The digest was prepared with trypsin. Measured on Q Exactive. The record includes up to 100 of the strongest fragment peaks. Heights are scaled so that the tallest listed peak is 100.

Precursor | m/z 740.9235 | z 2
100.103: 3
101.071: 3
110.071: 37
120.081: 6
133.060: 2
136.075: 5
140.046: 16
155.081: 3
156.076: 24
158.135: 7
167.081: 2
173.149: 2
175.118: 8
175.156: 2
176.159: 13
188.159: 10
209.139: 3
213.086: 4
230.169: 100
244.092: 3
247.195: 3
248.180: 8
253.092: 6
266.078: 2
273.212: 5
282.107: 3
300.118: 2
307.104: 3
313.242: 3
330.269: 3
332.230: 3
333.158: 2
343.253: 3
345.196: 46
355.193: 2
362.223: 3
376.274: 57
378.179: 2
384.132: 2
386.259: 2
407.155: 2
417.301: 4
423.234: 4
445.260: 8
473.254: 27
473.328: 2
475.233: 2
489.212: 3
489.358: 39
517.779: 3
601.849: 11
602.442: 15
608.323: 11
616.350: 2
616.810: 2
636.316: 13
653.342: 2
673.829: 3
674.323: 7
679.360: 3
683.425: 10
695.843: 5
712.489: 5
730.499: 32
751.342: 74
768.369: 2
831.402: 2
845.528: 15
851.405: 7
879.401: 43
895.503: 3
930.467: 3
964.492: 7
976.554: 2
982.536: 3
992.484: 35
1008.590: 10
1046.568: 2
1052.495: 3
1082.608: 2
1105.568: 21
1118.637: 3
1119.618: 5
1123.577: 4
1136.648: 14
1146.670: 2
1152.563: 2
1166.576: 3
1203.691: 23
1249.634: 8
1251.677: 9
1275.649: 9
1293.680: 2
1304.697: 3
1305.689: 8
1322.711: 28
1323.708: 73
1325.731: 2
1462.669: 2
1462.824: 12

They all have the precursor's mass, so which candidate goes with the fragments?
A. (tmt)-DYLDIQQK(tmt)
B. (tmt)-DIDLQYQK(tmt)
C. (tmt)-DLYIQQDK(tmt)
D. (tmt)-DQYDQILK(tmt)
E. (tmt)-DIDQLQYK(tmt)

D - (tmt)-DQYDQILK(tmt). For the b and y ions, the match counts are 4 for A, 4 for B, 4 for C, 14 for D and 4 for E.

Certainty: 0.99
What each peak is:
230.17 → cleaved tag
751.34 → b4
376.27 → y1
345.20 → b1
879.40 → b5
489.36 → y2
992.48 → b6
730.50 → y4
473.25 → b2
1105.57 → b7
845.53 → y5
602.44 → y3
1136.65 → y7
636.32 → b3
608.32 → a3
1008.59 → y6
445.26 → a2
851.41 → a5
964.49 → a6
136.08 → imm(Y)
712.49 → y4-H2O
1119.62 → y7-NH3
101.07 → imm(Q)
244.09 → internal DQ
1118.64 → y7-H2O
407.16 → internal QYD